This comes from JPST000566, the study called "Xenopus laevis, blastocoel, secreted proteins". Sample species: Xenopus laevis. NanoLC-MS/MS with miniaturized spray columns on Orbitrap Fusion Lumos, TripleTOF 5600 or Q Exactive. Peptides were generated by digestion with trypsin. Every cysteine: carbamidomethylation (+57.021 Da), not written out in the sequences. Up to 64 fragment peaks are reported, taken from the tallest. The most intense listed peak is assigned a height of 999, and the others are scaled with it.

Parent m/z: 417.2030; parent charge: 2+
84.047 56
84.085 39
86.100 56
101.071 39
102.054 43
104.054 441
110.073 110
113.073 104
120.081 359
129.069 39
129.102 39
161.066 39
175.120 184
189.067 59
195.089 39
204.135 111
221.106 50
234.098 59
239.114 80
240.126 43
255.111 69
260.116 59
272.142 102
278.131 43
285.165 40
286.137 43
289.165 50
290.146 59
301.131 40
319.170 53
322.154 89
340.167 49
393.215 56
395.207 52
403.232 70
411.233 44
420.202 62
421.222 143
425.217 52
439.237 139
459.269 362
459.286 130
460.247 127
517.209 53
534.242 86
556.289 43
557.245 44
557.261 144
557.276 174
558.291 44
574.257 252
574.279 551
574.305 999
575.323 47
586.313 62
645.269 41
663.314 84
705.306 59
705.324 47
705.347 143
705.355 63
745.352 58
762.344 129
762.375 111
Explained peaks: 175.120 is y1, 290.146 is y2, 403.232 is y3, 460.247 is y4, 574.305 is y5, 705.324 is y6, 762.344 is y7, 129.069 is b2, 260.116 is b3, 272.142 is y2-18, 556.289 is y5-18, 557.261 is y5-17, 745.352 is y7-17, 101.071 is a2, 286.137 is GID internal, 104.054 is imm(M)
Peptide candidates:
- AGMNGIDR (0.99)
Modified residues: none; Chemical formula: C32H56N12O12S; Precursor mass error: +6.4 ppm; Share of listed intensity explained: 36%; Backbone bonds with an ion: 7 of 7; Observed mass: 832.391 Da